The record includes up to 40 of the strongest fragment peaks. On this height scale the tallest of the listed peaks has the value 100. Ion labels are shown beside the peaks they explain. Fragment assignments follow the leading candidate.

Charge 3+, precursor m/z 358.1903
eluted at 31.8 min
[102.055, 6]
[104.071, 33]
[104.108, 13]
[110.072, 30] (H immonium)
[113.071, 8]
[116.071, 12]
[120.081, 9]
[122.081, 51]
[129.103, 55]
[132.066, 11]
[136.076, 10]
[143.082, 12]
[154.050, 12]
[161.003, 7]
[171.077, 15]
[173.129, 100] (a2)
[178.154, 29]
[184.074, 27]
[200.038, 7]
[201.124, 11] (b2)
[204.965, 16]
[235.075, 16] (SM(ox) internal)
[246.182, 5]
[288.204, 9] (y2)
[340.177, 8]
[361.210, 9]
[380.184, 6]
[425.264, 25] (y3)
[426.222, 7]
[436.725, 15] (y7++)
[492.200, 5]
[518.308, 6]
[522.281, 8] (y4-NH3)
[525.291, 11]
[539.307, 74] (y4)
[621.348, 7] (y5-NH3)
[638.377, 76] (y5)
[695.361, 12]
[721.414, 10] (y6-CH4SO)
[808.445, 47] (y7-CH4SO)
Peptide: SLSM(ox)VNHRL
Confidence: 0.99
Alternative assignments: none close
Modified residues: oxidation on M4
Formula: C44H77N15O14S
Theoretical neutral mass: 1071.5495 Da
Error: -0.4 ppm
Bond coverage: 5 of 8
From protein: Integrin alpha-3 (ITGA3, P26006)
Residues: 763-771

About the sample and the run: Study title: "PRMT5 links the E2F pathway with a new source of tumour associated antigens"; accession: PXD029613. The sample under study is from Homo sapiens. Sample conditions: strain: HCT116; material: colon cancer cells. Note that the peptides were measured with no protease digestion. Tandem mass spectra were obtained on Orbitrap Fusion Lumos.